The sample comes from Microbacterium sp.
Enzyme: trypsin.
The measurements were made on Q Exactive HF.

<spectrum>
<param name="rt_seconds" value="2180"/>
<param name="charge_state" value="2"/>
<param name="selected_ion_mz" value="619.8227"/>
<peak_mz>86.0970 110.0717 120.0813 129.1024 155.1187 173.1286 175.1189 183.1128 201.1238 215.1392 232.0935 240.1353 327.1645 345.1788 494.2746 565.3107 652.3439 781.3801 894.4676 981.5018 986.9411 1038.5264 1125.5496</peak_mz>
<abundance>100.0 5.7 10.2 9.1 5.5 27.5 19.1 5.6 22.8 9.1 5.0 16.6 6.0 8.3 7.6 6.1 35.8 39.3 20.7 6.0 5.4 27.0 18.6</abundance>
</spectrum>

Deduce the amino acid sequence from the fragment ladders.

Given a precursor m/z of 619.8227 and a charge of 2+, the neutral mass equals 1237.631 Da.

Reading from the C-terminal end, the y series starts at water plus a proton (19.018):
y1 175.1189: +156.1011 = R
y? 494.2746: +319.1557 = perhaps R + Y (order unknown)
y? 565.3107: +71.0361 = A
y? 652.3439: +87.0332 = S
y? 781.3801: +129.0362 = E
y? 894.4676: +113.0875 = L/I
y? 981.5018: +87.0342 = S
y? 1038.5264: +57.0246 = G
y? 1125.5496: +87.0232 = S
From the last y ion to the whole peptide (MH+): 113.09 = L/I

Take a proton (1.007) as the start and read the b series from the N-terminus:
b2 201.1238: +200.1165 = perhaps L/I + S, or T + V (order unknown)
b4 345.1788: +144.0550 = perhaps G + S (order unknown)

Putting the steps together: LSGSLESA[gap 319.1557]R. This is not a full sequence. L = Leu or Ile.

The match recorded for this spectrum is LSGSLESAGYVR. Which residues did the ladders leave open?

The gap of 319.1557 is GYV, calculated 319.153.
The whole peptide comes to 1237.630 Da, against 1237.631 measured.

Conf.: secure, 99%
Peak labels:
175.1189: y1+
494.2746: y4+
565.3107: y5+
652.3439: y6+
781.3801: y7+
894.4676: y8+
981.5018: y9+
1038.5264: y10+
1125.5496: y11+
201.1238: b2+
345.1788: b4+
183.1128: b2-H2O+
240.1353: b3-H2O+
327.1645: b4-H2O+
173.1286: a2+
232.0935: internal SGS
86.0970: imm L/I